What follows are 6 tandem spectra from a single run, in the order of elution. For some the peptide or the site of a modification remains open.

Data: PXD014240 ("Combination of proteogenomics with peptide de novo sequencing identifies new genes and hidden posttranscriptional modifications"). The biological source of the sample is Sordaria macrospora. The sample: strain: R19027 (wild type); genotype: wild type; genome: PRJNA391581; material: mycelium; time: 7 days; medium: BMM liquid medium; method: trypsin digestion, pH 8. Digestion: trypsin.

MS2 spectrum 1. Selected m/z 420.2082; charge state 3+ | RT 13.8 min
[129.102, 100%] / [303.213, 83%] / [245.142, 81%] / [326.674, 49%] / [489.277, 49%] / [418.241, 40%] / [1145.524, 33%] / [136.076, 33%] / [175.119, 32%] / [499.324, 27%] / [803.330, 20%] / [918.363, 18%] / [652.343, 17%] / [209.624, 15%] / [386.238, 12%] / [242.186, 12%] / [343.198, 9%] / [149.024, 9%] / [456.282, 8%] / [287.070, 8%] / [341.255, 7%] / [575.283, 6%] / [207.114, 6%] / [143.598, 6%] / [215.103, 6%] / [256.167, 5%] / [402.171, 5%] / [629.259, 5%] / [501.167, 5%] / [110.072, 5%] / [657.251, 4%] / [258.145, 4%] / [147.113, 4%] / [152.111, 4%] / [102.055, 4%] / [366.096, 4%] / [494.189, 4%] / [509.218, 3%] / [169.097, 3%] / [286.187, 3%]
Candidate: LKVDC(triox)YADKR, probability 90%
Backbone bonds with an ion: 9 of 9; Order taken from the database: none
Fragment ions:
immonium Y 136.076
y2-NH3++ 143.598
y2++ 152.111
y1+ 175.119
y3++ 209.624
internal VD 215.103
b2+ 242.186
y4++ 245.142
y2-NH3+ 286.187
y2+ 303.213
y5++ 326.674
b3+ 341.255
internal KVD 343.198
internal VDC(triox) 366.096
y6++ 402.171
y3+ 418.241
b4+ 456.282
y4+ 489.277
internal KVDC(triox) 494.189
y8++ 509.218
y5+ 652.343
y6+ 803.330
y7+ 918.363
y9+ 1145.524

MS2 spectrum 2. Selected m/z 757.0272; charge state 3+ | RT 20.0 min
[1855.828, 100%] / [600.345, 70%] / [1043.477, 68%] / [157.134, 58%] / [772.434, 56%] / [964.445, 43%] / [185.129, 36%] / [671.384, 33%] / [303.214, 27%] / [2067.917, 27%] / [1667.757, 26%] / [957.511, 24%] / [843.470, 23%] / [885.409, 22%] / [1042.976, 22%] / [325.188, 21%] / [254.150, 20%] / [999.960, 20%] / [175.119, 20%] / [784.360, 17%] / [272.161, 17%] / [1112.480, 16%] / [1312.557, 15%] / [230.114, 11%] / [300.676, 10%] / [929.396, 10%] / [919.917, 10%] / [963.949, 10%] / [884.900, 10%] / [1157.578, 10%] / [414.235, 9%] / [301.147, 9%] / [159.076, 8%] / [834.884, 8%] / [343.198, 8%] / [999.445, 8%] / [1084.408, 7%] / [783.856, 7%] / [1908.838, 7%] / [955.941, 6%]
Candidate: ALSAASTTGGASDAENATAPAEKR plus a sodium ion in place of a proton (+21.982 Da), site not determined, probability 90%
Fragment ions:
a2+ 157.134
internal SA 159.076
y1+ 175.119
b2+ 185.129
internal SAA 230.114
b3-H2O+ 254.150
b3+ 272.161
y5++ 300.676
y2+ 303.214
b4-H2O+ 325.188
b4+ 343.198
b5+ 414.235
y5+ 600.345
y6+ 671.384
y7+ 772.434
y16++ 783.856
y8+ 843.470
y18++ 884.900
y19-NH3++ 919.917
y9+ 957.511
y20++ 963.949
y22++ 1042.976
b13+ 1112.480
y11+ 1157.578
b15+ 1312.557
y17+ 1667.757
y19+ 1855.828
y22-NH3+ 2067.917

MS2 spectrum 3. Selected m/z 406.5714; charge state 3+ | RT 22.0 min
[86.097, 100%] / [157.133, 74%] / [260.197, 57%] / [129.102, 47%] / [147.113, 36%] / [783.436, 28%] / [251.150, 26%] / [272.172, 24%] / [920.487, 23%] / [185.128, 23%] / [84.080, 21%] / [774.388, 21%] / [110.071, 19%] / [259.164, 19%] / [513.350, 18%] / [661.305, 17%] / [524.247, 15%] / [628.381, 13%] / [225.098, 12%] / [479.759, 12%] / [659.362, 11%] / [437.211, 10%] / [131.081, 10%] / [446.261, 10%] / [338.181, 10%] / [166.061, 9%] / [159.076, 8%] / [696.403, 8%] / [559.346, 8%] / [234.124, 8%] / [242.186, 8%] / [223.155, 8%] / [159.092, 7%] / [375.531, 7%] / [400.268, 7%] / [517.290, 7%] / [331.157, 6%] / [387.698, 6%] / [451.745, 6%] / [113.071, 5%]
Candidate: ALLHSHLADLK, probability 99%
Backbone bonds with an ion: 8 of 10; Termini: one end was not made by the enzyme; Order taken from the database: A1-L2, A8-D9
Fragment ions:
immonium K-NH3 84.080
immonium L/I 86.097
immonium H 110.071
y1-H2O+ 129.102
y1+ 147.113
a2+ 157.133
b2+ 185.128
internal LH-CO 223.155
internal HS 225.098
y2-H2O+ 242.186
internal LH 251.150
y2+ 260.197
internal LHS 338.181
internal HLAD 437.211
y4+ 446.261
y8-H2O++ 451.745
b9++ 479.759
y9++ 517.290
y5+ 559.346
b6+ 659.362
y6+ 696.403
y7+ 783.436
y8+ 920.487

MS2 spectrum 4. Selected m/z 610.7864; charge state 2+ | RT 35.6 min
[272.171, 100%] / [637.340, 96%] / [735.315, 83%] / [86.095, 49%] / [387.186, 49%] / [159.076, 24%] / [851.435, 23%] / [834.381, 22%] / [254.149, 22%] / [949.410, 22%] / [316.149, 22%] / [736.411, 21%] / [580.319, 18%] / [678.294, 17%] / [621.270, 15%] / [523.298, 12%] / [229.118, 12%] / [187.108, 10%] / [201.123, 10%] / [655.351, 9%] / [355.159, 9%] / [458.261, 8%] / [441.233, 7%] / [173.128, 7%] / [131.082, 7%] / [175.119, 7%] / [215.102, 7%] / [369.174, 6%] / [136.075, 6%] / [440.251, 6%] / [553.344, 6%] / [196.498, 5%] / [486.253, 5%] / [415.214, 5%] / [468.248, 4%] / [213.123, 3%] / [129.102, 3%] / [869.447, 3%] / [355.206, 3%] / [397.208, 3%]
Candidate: ASLDVGGPAT(ph)PR, probability 99%
Backbone bonds with an ion: 7 of 11; Order taken from the database: A1-S2, L3-D4, P8-T10
Fragment ions:
immonium L/I 86.095
a2+ 131.082
b2+ 159.076
internal SL-CO 173.128
y1+ 175.119
internal DV-CO 187.108
internal SL 201.123
internal DV 215.102
internal LD 229.118
b3-H2O+ 254.149
y2+ 272.171
internal SLD 316.149
y3-H3PO4+ 355.206
b4-H2O+ 369.174
b4+ 387.186
internal SLDV 415.214
a5+ 458.261
b5-H2O+ 468.248
b5+ 486.253
y5-H3PO4+ 523.298
y6-H3PO4+ 580.319
y5+ 621.270
y7-H3PO4+ 637.340
y6+ 678.294
y7+ 735.315
y8-H3PO4+ 736.411
y8+ 834.381
b10+ 949.410

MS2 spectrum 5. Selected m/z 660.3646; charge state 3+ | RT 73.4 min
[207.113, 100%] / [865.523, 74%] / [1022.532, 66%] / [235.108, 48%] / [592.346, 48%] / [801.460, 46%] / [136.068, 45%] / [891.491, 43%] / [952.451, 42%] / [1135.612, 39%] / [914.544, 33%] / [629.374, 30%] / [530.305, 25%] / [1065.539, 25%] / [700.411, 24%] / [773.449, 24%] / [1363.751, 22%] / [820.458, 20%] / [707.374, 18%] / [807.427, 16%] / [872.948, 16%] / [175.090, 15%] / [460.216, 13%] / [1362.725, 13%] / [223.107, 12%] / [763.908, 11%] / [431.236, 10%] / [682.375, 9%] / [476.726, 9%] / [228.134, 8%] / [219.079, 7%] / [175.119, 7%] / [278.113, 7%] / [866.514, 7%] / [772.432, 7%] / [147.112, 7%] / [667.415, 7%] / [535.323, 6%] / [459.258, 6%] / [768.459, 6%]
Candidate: N(deam)SLVQHSNAILTAVVQGAR, probability 35% / NSLVQHSN(deam)AILTAVVQGAR, probability 35% / NSLVQ(deam)HSNAILTAVVQGAR, probability 15%
The doubt is over which residue is modified.
Fragment ions, taking the likeliest candidate:
y1+ 175.119
y4+ 431.236
b9++ 476.726
y5+ 530.305
y6+ 629.374
y7+ 700.411
y8+ 801.460
y9+ 914.544
b9+ 952.451
b10+ 1065.539

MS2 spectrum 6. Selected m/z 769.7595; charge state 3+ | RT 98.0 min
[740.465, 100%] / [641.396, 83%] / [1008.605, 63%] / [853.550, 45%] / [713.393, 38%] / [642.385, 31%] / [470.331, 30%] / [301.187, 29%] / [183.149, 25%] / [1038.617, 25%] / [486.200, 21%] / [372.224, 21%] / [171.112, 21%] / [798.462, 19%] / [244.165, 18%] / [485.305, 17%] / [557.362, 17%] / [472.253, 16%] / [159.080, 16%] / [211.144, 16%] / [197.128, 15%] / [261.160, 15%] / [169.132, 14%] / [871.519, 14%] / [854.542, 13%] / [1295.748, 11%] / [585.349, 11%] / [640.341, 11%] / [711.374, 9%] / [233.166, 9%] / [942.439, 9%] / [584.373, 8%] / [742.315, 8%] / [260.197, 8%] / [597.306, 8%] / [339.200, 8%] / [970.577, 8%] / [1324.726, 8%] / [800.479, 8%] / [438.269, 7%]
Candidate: VAAPVFGAPAMADAGQLVGVLAGPK, probability 99%
Backbone bonds with an ion: 15 of 24; Termini: one end was not made by the enzyme; Order taken from the database: V1-A2, A3-P4, G7-A8, P9-M11, A12-A14, G15-Q16, P24-K25
Fragment ions:
internal PV-CO 169.132
b2+ 171.112
internal PV 197.128
y2+ 244.165
y3+ 301.187
b4+ 339.200
y4+ 372.224
b5+ 438.269
internal PVFGA 472.253
y5+ 485.305
internal PAMAD 486.200
y6+ 584.373
b6+ 585.349
y7+ 641.396
b8+ 713.393
y8+ 740.465
y9+ 853.550
y11+ 1038.617
y14+ 1295.748